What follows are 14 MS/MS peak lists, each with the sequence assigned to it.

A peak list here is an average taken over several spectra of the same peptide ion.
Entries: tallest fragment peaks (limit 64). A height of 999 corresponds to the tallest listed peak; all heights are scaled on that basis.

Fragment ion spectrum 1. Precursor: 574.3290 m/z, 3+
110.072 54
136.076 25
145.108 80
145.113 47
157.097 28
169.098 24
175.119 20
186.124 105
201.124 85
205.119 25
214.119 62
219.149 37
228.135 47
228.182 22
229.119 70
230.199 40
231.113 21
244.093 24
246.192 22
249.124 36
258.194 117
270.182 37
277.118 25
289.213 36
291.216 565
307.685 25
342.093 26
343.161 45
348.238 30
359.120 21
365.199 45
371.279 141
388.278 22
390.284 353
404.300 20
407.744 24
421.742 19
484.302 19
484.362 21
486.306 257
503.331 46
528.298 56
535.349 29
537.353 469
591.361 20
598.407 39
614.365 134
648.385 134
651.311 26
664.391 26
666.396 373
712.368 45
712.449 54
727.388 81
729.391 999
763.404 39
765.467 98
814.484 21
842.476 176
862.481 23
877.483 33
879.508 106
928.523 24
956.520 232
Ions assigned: [(145.108, "intact tag"), (186.124, "int NV-CO"), (201.124, "int ID-CO"), (214.119, "int NV"), (228.135, "int IN"), (229.119, "int ID"), (230.199, "a1"), (244.093, "int DQ"), (249.124, "int EF-CO"), (258.194, "b1"), (277.118, "int EF"), (291.216, "y1"), (343.161, "int DIN"), (359.120, "int DQD"), (371.279, "b2"), (390.284, "y2"), (486.306, "b3"), (537.353, "y3"), (614.365, "b4"), (648.385, "y4-H2O"), (666.396, "y4"), (712.368, "b5-NH3"), (729.391, "b5"), (765.467, "y5"), (814.484, "a6"), (842.476, "b6"), (862.481, "y6-NH3"), (879.508, "y6"), (928.523, "a7"), (956.520, "b7")]
Sequence: [iTRAQ4plex]-IIDQDINVEFVK[iTRAQ4plex]
Conf.: 0.99
Modified residues: an iTRAQ 4-plex tag on the N-terminus and an iTRAQ 4-plex tag on K12
Elemental formula: C73[13C]6H129N17[15N]2O23
Calculated mass: 1719.9651 Da

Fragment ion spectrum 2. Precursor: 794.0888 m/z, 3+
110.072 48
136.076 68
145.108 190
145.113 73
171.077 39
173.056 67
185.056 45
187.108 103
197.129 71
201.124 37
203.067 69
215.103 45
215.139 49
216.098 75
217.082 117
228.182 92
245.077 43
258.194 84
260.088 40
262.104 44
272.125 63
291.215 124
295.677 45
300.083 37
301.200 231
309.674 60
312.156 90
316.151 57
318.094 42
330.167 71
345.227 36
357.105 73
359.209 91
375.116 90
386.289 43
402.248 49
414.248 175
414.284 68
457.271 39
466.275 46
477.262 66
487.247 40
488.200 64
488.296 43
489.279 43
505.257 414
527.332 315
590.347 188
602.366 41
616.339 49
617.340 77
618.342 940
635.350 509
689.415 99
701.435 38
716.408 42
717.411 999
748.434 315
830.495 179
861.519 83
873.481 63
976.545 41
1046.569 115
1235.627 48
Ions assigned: [(145.108, "intact tag"), (173.056, "int GD"), (185.056, "int DS-H2O"), (187.108, "int DV-CO"), (197.129, "int IT-H2O"), (203.067, "int DS"), (215.103, "int DV"), (215.139, "int IT"), (216.098, "int TN"), (217.082, "int TD"), (245.077, "y2-NH3"), (258.194, "b1"), (260.088, "int GDS"), (262.104, "y2"), (272.125, "int DVG"), (300.083, "int DSD-H2O"), (312.156, "int ITD-H2O"), (316.151, "int TDV"), (318.094, "int DSD"), (330.167, "int ITD"), (345.227, "b2"), (375.116, "int GDSD"), (386.289, "int IK[iTRAQ4plex]"), (477.262, "a3"), (487.247, "b3-H2O"), (488.296, "int K[iTRAQ4plex]TN"), (505.257, "b3"), (590.347, "a4"), (617.340, "y4-H2O"), (618.342, "b4"), (635.350, "y4"), (689.415, "a5"), (717.411, "b5"), (748.434, "y5"), (830.495, "b6"), (861.519, "y6"), (976.545, "y7"), (1046.569, "b8"), (1235.627, "y10")]
Sequence: [iTRAQ4plex]-ISC[Carbamidomethyl]LVITDVGDSDIIK[iTRAQ4plex]TNE
Conf.: 0.99
Modified residues: an iTRAQ 4-plex tag on the N-terminus, carbamidomethylation on C3 and an iTRAQ 4-plex tag on K16
Elemental formula: C96[13C]6H174N24[15N]2O36S
Calculated mass: 2379.2447 Da

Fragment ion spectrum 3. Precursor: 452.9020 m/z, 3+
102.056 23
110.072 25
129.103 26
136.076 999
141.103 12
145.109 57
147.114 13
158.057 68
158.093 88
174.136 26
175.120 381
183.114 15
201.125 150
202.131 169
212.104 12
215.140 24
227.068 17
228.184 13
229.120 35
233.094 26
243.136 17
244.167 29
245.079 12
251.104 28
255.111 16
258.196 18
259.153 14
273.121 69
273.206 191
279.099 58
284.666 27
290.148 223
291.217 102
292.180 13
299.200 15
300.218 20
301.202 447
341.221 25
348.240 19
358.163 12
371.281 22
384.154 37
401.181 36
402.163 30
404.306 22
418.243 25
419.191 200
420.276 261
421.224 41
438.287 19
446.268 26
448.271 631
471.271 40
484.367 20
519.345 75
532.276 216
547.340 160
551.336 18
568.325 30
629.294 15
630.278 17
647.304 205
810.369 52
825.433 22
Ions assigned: [(102.056, "E immonium"), (136.076, "Y immonium"), (145.109, "intact tag"), (158.093, "y1-NH3"), (174.136, "a1"), (175.120, "y1"), (201.125, "int DI-CO"), (202.131, "b1"), (215.140, "int IE-CO"), (227.068, "int ED-H2O"), (229.120, "int DI"), (243.136, "int IE"), (245.079, "int ED"), (251.104, "int YD-CO"), (273.121, "y2-NH3"), (273.206, "a2"), (279.099, "int YD"), (290.148, "y2"), (301.202, "b2"), (358.163, "int DIE"), (401.181, "y3-H2O"), (402.163, "y3-NH3"), (419.191, "y3"), (420.276, "a3"), (448.271, "b3"), (519.345, "a4"), (532.276, "y4"), (547.340, "b4"), (629.294, "y5-H2O"), (630.278, "y5-NH3"), (647.304, "y5"), (810.369, "y6"), (825.433, "b6")]
Sequence: [iTRAQ4plex]-GVFVYDIEDR
Conf.: 0.99
Modified residues: an iTRAQ 4-plex tag on the N-terminus
Elemental formula: C59[13C]3H93N14[15N]O19
Calculated mass: 1355.6843 Da

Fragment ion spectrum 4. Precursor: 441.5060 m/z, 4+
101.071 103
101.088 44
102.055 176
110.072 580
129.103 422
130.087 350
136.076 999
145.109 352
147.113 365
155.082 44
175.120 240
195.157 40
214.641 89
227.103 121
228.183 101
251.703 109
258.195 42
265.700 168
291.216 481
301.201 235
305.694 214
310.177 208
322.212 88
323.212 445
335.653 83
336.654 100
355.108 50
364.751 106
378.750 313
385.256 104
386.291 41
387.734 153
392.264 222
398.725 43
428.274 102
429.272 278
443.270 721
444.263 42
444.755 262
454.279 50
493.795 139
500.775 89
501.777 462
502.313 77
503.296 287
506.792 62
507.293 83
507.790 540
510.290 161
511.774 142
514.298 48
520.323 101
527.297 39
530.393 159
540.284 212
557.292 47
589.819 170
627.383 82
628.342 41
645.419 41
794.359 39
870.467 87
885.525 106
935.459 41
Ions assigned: [(101.071, "Q immonium"), (102.055, "E immonium"), (145.109, "intact tag"), (265.700, "b2(2+)"), (291.216, "y1"), (323.212, "b3(2+)"), (387.734, "b4(2+)"), (392.264, "y2"), (444.755, "b5(2+)"), (501.777, "b6(2+)"), (502.313, "y3-H2O"), (503.296, "y3-NH3"), (520.323, "y3"), (530.393, "b2"), (557.292, "b7-NH3(2+)"), (645.419, "b3")]
Sequence: [iTRAQ4plex]-K[iTRAQ4plex]IDENNQIQTK[iTRAQ4plex]
Conf.: 0.99
Modified residues: an iTRAQ 4-plex tag on the N-terminus, an iTRAQ 4-plex tag on K1 and an iTRAQ 4-plex tag on K11
Elemental formula: C67[13C]9H131N20[15N]3O24
Calculated mass: 1761.9950 Da

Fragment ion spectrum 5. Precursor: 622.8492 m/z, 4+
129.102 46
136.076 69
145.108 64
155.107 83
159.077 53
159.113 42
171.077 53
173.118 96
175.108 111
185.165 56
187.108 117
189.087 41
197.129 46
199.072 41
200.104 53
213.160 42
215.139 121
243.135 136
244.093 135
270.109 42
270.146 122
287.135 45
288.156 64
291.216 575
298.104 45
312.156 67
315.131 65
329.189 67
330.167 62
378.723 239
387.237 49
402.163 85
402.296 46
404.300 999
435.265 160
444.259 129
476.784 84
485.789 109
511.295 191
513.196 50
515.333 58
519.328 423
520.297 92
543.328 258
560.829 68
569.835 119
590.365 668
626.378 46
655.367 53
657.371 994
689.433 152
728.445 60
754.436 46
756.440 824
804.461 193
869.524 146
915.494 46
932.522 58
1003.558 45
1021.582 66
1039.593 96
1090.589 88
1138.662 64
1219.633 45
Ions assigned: [(145.108, "intact tag"), (159.077, "int SA"), (159.113, "int SV-CO"), (171.077, "int TS-H2O"), (185.165, "int VL-CO"), (187.108, "int SV"), (189.087, "int TS"), (197.129, "int LT-H2O"), (200.104, "int AQ"), (213.160, "int VL"), (215.139, "int LT"), (243.135, "int IE"), (244.093, "int QD"), (270.146, "int TSV-H2O"), (287.135, "int SAQ"), (288.156, "int TSV"), (291.216, "y1"), (312.156, "int IES-H2O"), (315.131, "int AQD"), (330.167, "int IES"), (387.237, "b2"), (402.163, "int SAQD"), (404.300, "y2"), (444.259, "b3"), (515.333, "a4"), (519.328, "y3"), (543.328, "b4"), (590.365, "y4"), (657.371, "b5"), (689.433, "y5"), (728.445, "a6"), (756.440, "b6"), (804.461, "y6"), (869.524, "b7"), (915.494, "y7-NH3"), (932.522, "y7"), (1003.558, "y8"), (1039.593, "b9-H2O"), (1090.589, "y9"), (1138.662, "b10-H2O"), (1219.633, "y10")]
Sequence: [iTRAQ4plex]-IEGVNVLTSVIESAQDVADLK[iTRAQ4plex]
Conf.: 0.99
Modified residues: an iTRAQ 4-plex tag on the N-terminus and an iTRAQ 4-plex tag on K21
Elemental formula: C103[13C]6H186N26[15N]2O37
Calculated mass: 2487.3676 Da

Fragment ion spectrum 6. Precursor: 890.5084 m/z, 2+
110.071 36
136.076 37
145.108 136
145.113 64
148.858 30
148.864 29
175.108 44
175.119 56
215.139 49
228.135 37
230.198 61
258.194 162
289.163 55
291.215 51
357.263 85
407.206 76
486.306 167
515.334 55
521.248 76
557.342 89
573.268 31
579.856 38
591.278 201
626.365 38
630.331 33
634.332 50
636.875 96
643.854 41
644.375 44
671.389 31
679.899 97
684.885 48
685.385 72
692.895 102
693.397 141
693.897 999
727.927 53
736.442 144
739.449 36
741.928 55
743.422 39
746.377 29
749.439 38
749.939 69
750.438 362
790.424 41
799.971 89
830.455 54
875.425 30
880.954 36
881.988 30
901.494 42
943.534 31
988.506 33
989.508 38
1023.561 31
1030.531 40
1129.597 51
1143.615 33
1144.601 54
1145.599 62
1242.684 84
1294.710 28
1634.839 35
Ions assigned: [(136.076, "Y immonium"), (145.108, "intact tag"), (228.135, "int NI"), (230.198, "a1"), (258.194, "b1"), (357.263, "b2"), (486.306, "b3"), (515.334, "b7(2+)"), (557.342, "b4"), (579.856, "b8(2+)"), (626.365, "b5-H2O"), (630.331, "int K[iTRAQ4plex]ENN"), (636.875, "b9(2+)"), (644.375, "b5"), (684.885, "b10-H2O(2+)"), (685.385, "b10-NH3(2+)"), (693.897, "b10(2+)"), (739.449, "b6-H2O"), (741.928, "b11-NH3(2+)"), (750.438, "b11(2+)"), (799.971, "b12(2+)"), (881.988, "prec-NH3(2+)"), (1023.561, "y7"), (1294.710, "y10")]
Sequence: [iTRAQ4plex]-LVEASLK[iTRAQ4plex]ENNIVY
Conf.: 0.99
Modified residues: an iTRAQ 4-plex tag on the N-terminus and an iTRAQ 4-plex tag on K7
Elemental formula: C75[13C]6H134N18[15N]2O24
Calculated mass: 1779.0022 Da

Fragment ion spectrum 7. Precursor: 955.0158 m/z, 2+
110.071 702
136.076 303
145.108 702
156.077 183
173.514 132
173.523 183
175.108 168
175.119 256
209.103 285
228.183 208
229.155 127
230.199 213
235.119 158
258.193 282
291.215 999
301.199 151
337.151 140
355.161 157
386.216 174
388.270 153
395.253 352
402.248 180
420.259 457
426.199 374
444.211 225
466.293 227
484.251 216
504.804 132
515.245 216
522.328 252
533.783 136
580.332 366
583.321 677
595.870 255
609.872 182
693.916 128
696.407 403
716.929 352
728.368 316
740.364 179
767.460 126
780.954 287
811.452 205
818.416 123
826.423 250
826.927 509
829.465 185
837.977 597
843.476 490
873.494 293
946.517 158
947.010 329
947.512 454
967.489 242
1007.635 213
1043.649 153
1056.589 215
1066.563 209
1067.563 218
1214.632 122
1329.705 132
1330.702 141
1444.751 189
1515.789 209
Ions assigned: [(110.071, "H immonium"), (136.076, "Y immonium"), (145.108, "intact tag"), (209.103, "int HA"), (230.199, "a1"), (258.193, "b1"), (291.215, "y1"), (395.253, "b2"), (402.248, "y2-H2O"), (420.259, "y2"), (466.293, "b3"), (484.251, "b7(2+)"), (533.783, "b8(2+)"), (580.332, "b4"), (583.321, "y3"), (696.407, "y4"), (740.364, "b5"), (826.423, "y12(2+)"), (843.476, "y5"), (967.489, "b7"), (1056.589, "y7"), (1066.563, "b8"), (1067.563, "b8 M+1"), (1329.705, "y9"), (1330.702, "y9 M+1")]
Sequence: [iTRAQ4plex]-IHANC[Carbamidomethyl]LNVFLYEK[iTRAQ4plex]
Conf.: 0.99
Modified residues: an iTRAQ 4-plex tag on the N-terminus, carbamidomethylation on C5 and an iTRAQ 4-plex tag on K13
Elemental formula: C82[13C]6H137N21[15N]2O22S
Calculated mass: 1908.0171 Da

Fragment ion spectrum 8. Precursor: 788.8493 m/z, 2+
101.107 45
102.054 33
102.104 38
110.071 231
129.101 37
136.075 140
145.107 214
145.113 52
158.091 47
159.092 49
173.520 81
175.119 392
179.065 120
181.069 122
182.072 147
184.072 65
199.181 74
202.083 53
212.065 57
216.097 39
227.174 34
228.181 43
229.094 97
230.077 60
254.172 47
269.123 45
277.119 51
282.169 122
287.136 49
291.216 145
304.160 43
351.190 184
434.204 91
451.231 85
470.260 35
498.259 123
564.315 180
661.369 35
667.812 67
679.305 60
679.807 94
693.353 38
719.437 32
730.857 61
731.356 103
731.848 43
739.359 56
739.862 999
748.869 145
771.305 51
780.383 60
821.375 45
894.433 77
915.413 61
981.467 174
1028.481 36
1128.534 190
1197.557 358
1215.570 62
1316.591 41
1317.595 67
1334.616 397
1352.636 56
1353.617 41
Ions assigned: [(102.054, "E immonium"), (110.071, "H immonium"), (145.107, "intact tag"), (158.091, "y1-NH3"), (175.119, "y1"), (184.072, "int SN-H2O"), (202.083, "int SN"), (254.172, "a1"), (277.119, "int FE"), (282.169, "b1"), (287.136, "y2-NH3"), (304.160, "y2"), (351.190, "b2-H3PO4"), (434.204, "y3-NH3"), (451.231, "y3"), (498.259, "b3-H3PO4"), (564.315, "y4"), (693.353, "y5"), (739.862, "prec-H3PO4(2+)"), (780.383, "y6"), (894.433, "y7"), (915.413, "b7-H3PO4"), (981.467, "y8"), (1128.534, "y9"), (1197.557, "y10-H3PO4")]
Sequence: [iTRAQ4plex]-HS[Phospho]FSNSEIFER
Conf.: 0.99
Modified residues: an iTRAQ 4-plex tag on the N-terminus and phosphorylation on S2
Elemental formula: C63[13C]3H98N18[15N]O24P
Calculated mass: 1575.6841 Da

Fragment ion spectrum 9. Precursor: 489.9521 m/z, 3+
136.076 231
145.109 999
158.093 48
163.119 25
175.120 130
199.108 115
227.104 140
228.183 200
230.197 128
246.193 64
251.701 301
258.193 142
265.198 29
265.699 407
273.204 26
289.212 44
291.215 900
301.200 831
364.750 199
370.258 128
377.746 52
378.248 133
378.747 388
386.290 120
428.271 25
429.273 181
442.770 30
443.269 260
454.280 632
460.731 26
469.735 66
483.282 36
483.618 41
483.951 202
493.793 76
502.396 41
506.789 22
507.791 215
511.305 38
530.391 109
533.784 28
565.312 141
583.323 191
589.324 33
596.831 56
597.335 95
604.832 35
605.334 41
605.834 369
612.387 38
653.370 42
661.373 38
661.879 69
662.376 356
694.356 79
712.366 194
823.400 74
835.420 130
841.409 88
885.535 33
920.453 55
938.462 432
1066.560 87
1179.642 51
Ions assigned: [(136.076, "Y immonium"), (145.109, "intact tag"), (199.108, "int PE-CO"), (227.104, "int PE"), (230.197, "a1"), (258.193, "b1"), (265.699, "b2(2+)"), (273.204, "y1-H2O"), (291.215, "y1"), (370.258, "int K[iTRAQ4plex]P"), (378.747, "b4(2+)"), (443.269, "b5(2+)"), (454.280, "y2"), (460.731, "y6-H2O(2+)"), (469.735, "y6(2+)"), (483.951, "prec-H2O(3+)"), (502.396, "a2"), (507.791, "b6(2+)"), (530.391, "b2"), (565.312, "y3-H2O"), (583.323, "y3"), (589.324, "b7(2+)"), (596.831, "y7-H2O(2+)"), (605.834, "y7(2+)"), (694.356, "y4-H2O"), (712.366, "y4"), (823.400, "y5-H2O"), (841.409, "y5"), (885.535, "b5"), (920.453, "y6-H2O"), (938.462, "y6")]
Sequence: [iTRAQ4plex]-IK[iTRAQ4plex]PEEEYK[iTRAQ4plex]
Conf.: 0.99
Modified residues: an iTRAQ 4-plex tag on the N-terminus, an iTRAQ 4-plex tag on K2 and an iTRAQ 4-plex tag on K8
Elemental formula: C59[13C]9H110N13[15N]3O19
Calculated mass: 1466.8346 Da

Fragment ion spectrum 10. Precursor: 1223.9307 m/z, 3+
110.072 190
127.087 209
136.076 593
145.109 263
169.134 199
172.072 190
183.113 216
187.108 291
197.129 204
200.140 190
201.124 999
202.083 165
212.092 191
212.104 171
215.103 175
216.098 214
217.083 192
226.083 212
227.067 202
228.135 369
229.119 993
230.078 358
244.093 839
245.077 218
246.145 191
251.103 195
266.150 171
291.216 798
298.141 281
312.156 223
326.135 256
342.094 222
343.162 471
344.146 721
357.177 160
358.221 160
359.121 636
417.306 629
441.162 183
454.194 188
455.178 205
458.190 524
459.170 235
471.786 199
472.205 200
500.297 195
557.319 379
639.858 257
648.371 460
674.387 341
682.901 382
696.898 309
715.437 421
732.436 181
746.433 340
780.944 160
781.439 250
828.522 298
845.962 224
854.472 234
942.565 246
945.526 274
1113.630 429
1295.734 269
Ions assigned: [(136.076, "Y immonium"), (145.109, "intact tag"), (228.135, "y2-H2O"), (229.119, "y2-NH3"), (246.145, "y2"), (343.162, "y3-H2O"), (344.146, "y3-NH3"), (357.177, "int QDI"), (358.221, "b4(2+)"), (359.121, "int DQD"), (417.306, "b1"), (458.190, "int VDQD"), (471.786, "b6(2+)"), (472.205, "int QDID"), (500.297, "b7(2+)"), (557.319, "b8(2+)"), (648.371, "b10-H3PO4(2+)"), (696.898, "b11-H3PO4(2+)"), (715.437, "b4"), (746.433, "b12-H3PO4(2+)"), (828.522, "b5"), (854.472, "b14-H3PO4(2+)"), (942.565, "b6"), (1113.630, "b8"), (1295.734, "b10-H3PO4")]
Sequence: [iTRAQ4plex]-K[iTRAQ4plex]PSNINGNIS[Phospho]PVSELSYVDQDVQDIDLDNL
Conf.: 0.90
Modified residues: an iTRAQ 4-plex tag on the N-terminus, an iTRAQ 4-plex tag on K1 and phosphorylation on S10
Elemental formula: C149[13C]6H250N39[15N]2O59P
Calculated mass: 3668.7702 Da

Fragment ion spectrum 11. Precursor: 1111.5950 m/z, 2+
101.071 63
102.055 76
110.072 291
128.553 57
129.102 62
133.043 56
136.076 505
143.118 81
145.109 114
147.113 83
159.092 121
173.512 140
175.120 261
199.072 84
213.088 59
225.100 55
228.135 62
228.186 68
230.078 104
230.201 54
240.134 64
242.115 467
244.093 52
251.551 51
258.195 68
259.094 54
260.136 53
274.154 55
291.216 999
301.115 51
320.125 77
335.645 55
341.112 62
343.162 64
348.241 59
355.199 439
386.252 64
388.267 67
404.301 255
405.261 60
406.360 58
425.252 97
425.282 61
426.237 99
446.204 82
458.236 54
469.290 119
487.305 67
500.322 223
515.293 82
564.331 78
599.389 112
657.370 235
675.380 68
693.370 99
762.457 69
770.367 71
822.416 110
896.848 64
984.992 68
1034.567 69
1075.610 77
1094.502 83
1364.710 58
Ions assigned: [(101.071, "Q immonium"), (102.055, "E immonium"), (133.043, "C(cam) immonium"), (145.109, "intact tag"), (230.201, "a1"), (258.195, "b1"), (291.216, "y1"), (386.252, "b2"), (404.301, "y2"), (469.290, "b3-H2O"), (487.305, "b3"), (564.331, "y3"), (657.370, "b5-H2O"), (675.380, "b5"), (693.370, "y4"), (822.416, "y5"), (1034.567, "y7")]
Sequence: [iTRAQ4plex]-LQTSTLADDVVIEEC[Carbamidomethyl]LK[iTRAQ4plex]
Conf.: 0.99
Modified residues: an iTRAQ 4-plex tag on the N-terminus, carbamidomethylation on C15 and an iTRAQ 4-plex tag on K17
Elemental formula: C90[13C]6H164N22[15N]2O33S
Calculated mass: 2221.1755 Da

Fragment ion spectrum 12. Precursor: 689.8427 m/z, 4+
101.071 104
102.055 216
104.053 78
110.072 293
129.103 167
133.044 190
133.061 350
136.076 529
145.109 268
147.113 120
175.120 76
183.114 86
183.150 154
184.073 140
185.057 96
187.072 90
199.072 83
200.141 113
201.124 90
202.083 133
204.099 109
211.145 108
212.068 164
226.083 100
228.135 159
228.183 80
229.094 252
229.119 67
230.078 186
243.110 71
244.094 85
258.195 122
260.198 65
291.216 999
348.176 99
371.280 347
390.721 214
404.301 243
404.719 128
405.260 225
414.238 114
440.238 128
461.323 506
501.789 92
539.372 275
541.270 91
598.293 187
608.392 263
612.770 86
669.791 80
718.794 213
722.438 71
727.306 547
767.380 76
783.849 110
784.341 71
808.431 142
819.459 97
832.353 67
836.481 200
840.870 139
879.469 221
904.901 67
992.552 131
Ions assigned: [(101.071, "Q immonium"), (110.072, "H immonium"), (145.109, "intact tag"), (291.216, "y1"), (404.301, "y2"), (461.323, "y3"), (608.392, "y4"), (722.438, "y5"), (767.380, "b5"), (819.459, "y6-NH3"), (836.481, "y6")]
Sequence: [iTRAQ4plex]-HNSFHNNNNNDLNQINNFGIK[iTRAQ4plex]
Conf.: 0.90
Modified residues: an iTRAQ 4-plex tag on the N-terminus and an iTRAQ 4-plex tag on K21
Elemental formula: C112[13C]6H178N38[15N]2O37
Calculated mass: 2755.3419 Da

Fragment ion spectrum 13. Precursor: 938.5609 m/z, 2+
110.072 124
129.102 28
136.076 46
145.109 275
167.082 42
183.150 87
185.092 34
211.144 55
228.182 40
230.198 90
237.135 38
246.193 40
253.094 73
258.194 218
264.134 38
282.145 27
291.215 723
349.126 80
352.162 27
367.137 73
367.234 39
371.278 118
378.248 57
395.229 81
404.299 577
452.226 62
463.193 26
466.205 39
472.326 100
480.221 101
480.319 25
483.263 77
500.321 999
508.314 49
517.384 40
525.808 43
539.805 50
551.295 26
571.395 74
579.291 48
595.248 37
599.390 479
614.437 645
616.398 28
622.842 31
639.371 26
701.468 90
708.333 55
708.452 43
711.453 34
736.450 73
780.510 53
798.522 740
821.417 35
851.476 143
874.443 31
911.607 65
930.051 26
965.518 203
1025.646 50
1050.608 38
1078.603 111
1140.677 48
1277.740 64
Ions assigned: [(110.072, "H immonium"), (145.109, "intact tag"), (167.082, "int PS-H2O"), (183.150, "int IP-CO"), (185.092, "int PS"), (211.144, "int IP"), (230.198, "a1"), (237.135, "int VH"), (253.094, "int HD"), (258.194, "b1"), (264.134, "int PSP-H2O"), (282.145, "int PSP"), (291.215, "y1"), (352.162, "int VHD"), (367.137, "int HDN"), (371.278, "b2"), (395.229, "int IPSP"), (404.299, "y2"), (466.205, "int VHDN"), (472.326, "a3"), (480.221, "int HDNI"), (483.263, "b7(2+)"), (500.321, "b3"), (508.314, "int PSPII"), (517.384, "y3"), (539.805, "b8(2+)"), (571.395, "a4"), (599.390, "b4"), (614.437, "y4"), (622.842, "b10-H2O(2+)"), (639.371, "y10(2+)"), (701.468, "y5"), (708.452, "a5"), (736.450, "b5"), (780.510, "y6-H2O"), (798.522, "y6"), (851.476, "b6"), (911.607, "y7"), (930.051, "prec-NH3(2+)"), (965.518, "b7"), (1025.646, "y8"), (1050.608, "a8"), (1078.603, "b8"), (1140.677, "y9"), (1277.740, "y10")]
Sequence: [iTRAQ4plex]-IIEVHDNIPSPIIK[iTRAQ4plex]
Conf.: 0.99
Modified residues: an iTRAQ 4-plex tag on the N-terminus and an iTRAQ 4-plex tag on K14
Elemental formula: C81[13C]6H146N20[15N]2O23
Calculated mass: 1875.1073 Da

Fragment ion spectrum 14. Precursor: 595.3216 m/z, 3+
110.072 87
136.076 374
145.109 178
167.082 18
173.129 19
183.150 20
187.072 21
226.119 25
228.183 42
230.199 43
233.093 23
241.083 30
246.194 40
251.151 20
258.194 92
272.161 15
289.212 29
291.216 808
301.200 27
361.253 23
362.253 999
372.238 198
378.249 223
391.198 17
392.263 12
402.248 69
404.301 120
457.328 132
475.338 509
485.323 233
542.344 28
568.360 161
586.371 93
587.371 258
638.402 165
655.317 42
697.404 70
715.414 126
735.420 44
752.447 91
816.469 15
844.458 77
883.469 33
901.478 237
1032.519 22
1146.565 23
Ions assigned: [(136.076, "Y immonium"), (145.109, "intact tag"), (187.072, "int EG"), (230.199, "a1"), (258.194, "b1"), (291.216, "y1"), (362.253, "y2"), (372.238, "b2"), (391.198, "int NYL"), (457.328, "a3"), (475.338, "y3"), (485.323, "b3"), (568.360, "b4-H2O"), (586.371, "b4"), (638.402, "y4"), (697.404, "b5-H2O"), (715.414, "b5"), (735.420, "y5-NH3"), (752.447, "y5"), (816.469, "a6"), (844.458, "b6"), (901.478, "b7"), (1032.519, "b8"), (1146.565, "b9")]
Sequence: [iTRAQ4plex]-INITEEGMNYLAK[iTRAQ4plex]
Conf.: 0.99
Modified residues: an iTRAQ 4-plex tag on the N-terminus and an iTRAQ 4-plex tag on K13
Elemental formula: C73[13C]6H130N18[15N]2O24S
Calculated mass: 1782.9430 Da

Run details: Sample from Plasmodium falciparum. Fragmentation used: HCD.